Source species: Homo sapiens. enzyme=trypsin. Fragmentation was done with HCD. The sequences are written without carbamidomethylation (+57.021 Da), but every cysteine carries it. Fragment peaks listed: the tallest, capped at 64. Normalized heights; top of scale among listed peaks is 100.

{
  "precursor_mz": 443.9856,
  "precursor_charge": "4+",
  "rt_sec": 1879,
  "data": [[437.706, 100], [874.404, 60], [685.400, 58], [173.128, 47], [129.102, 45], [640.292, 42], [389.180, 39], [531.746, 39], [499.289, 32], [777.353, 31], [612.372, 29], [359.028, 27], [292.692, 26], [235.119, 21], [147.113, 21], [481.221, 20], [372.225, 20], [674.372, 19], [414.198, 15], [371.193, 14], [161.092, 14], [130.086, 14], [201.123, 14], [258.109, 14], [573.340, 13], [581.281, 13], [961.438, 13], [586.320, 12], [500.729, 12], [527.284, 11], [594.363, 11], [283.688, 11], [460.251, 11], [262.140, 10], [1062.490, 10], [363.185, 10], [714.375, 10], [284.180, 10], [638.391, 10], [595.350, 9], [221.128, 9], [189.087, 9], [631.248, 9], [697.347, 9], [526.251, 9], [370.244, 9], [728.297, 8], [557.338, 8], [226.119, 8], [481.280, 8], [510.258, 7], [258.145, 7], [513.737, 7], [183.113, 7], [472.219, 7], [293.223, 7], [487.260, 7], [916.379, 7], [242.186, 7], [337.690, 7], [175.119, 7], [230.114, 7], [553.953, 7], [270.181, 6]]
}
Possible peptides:
  LKQELVTSPHNYTDK (confident)
Formula: C78H125N21O26
Precursor error: +1.6 ppm
Matched intensity: 67%
Bonds covered: 14 of 14
Protein match: Uncharacterized protein C14orf93 (C14orf93, Q9H972)
Protein positions: 344-358
Measured neutral mass: 1771.913 Da
Order not shown by the fragments: none
Fragment annotation: y1 = 147.113, y2 = 262.140, y3 = 363.185, y4 = 526.251, y5 = 640.292, y6 = 777.353, y6^2+ = 389.180, y7 = 874.404, y7^2+ = 437.706, y8 = 961.438, y8^2+ = 481.221, y9 = 1062.490, y9^2+ = 531.746, y10^2+ = 581.281, y14^3+ = 553.953, b2 = 242.186, b3 = 370.244, b4 = 499.289, b5 = 612.372, y1-H2O = 129.102, y1-NH3 = 130.086, y8-H2O^2+ = 472.219, b4-H2O = 481.280, b5-H2O = 594.363, b5-NH3 = 595.350, TS-CO internal = 161.092, VT-CO internal = 173.128, VT-H2O internal = 183.113, TS internal = 189.087, VT internal = 201.123, QE-CO internal = 230.114, PH internal = 235.119, QE internal = 258.109, QEL internal = 371.193, PHNYTD internal = 728.297